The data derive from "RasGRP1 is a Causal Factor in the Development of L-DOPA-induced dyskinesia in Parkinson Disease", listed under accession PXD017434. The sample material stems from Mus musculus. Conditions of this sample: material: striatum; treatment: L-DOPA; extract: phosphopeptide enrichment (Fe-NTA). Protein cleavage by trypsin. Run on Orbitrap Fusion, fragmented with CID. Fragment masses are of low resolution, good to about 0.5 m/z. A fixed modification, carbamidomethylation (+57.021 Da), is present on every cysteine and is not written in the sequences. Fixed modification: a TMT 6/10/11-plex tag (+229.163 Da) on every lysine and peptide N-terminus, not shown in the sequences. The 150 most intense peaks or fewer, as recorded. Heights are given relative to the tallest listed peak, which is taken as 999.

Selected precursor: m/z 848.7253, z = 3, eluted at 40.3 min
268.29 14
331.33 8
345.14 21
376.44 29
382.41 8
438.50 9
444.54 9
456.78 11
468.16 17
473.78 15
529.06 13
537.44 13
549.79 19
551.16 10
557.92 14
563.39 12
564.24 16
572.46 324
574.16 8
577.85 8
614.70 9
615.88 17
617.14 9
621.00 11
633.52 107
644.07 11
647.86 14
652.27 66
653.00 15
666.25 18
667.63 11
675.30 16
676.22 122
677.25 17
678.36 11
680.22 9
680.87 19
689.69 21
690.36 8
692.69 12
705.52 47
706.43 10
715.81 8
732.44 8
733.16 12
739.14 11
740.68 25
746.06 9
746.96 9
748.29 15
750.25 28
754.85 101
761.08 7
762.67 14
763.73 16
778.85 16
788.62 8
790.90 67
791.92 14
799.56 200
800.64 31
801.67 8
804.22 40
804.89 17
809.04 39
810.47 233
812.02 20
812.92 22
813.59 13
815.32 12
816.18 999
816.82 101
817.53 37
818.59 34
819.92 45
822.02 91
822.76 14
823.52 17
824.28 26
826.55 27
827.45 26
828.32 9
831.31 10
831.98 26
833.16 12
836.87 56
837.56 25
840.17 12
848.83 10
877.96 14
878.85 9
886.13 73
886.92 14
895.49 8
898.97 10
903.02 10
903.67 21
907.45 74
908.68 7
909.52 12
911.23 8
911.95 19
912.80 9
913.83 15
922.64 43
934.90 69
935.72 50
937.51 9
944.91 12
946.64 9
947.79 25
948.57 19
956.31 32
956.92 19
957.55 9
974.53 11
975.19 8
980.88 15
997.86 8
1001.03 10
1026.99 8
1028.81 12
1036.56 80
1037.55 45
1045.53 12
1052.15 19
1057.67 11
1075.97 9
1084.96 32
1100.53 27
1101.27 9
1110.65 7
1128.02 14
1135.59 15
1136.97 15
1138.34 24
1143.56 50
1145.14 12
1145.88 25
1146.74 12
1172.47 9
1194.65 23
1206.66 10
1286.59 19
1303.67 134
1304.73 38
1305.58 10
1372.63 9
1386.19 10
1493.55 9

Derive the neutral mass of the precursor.
By the relation M = (m/z − 1.00728) × 3, M is 2543.154 Da.

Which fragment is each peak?
b1 345.14; y1 376.44; b8-H3PO4^2+ 572.46; y3 633.52; y10^2+ 652.27; b4 676.22; b4 13C 677.25; b11^2+ 754.85; y12-H2O^2+ 790.90; y12^2+ 799.56; precursor-H3PO4^3+ 816.18; y5-H2O 817.53; y14-H3PO4^2+ 886.13; b15-H3PO4^2+ 907.45; y6 922.64; y14^2+ 934.90; y7 1036.56; y7 13C 1037.55; b17^2+ 1084.96; y17^2+ 1100.53; b8-H3PO4 1143.56; y10 1303.67; y10 13C 1304.73

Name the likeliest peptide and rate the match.
DSEDNRQS[+79.9663]PAVNSSDQEK
Conf.: 99%